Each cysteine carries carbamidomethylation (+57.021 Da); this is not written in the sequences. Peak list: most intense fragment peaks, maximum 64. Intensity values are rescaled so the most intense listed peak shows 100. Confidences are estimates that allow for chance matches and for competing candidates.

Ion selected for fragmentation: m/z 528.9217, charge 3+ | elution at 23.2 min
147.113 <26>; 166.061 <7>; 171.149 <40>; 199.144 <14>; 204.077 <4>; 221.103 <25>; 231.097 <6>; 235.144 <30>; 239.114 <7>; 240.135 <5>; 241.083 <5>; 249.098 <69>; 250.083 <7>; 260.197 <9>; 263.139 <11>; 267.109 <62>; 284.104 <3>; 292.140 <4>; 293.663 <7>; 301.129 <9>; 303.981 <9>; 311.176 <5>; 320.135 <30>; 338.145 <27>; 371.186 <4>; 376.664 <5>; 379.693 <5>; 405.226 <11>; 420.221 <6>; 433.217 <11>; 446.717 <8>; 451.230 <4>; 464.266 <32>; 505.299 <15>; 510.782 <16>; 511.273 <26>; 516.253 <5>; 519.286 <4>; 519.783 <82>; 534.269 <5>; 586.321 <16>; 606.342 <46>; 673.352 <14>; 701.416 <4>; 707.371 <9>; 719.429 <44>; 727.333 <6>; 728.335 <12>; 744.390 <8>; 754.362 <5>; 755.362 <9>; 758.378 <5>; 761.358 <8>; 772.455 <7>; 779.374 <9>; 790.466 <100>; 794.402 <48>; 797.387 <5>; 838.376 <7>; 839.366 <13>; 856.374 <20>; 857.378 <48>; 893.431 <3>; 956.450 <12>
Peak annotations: 147.113 -> y(1), 231.097 -> a(2), 241.083 -> b(2)-H2O, 293.663 -> y(6)^2+, 586.321 -> y(6), 673.352 -> y(7), 744.390 -> y(8)
Assignment: EEPAAAGSGAASPAAAEK
Estimated probability: 0.60
Competing matches: none in contention
Likely also present: EHALTSGTIK, 2+, precursor 528.79. Ions: 260.197 -> y(2), 267.109 -> b(2), 338.145 -> b(3), 451.230 -> b(4), 505.299 -> y(5), 606.342 -> y(6), 719.429 -> y(7), 790.466 -> y(8)

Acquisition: Source organism: Bos taurus. Tissue homogenised with beads, protein extracted and digested with the PreOmics iST kit; peptides in 3% acetonitrile/0.1% formic acid analysed by label-free nanoLC-MS/MS on an M-Class UPLC coupled to a Q Exactive HF-X; MaxQuant/Andromeda search. Enzymatic digestion was performed using trypsin. Fragmentation | HCD.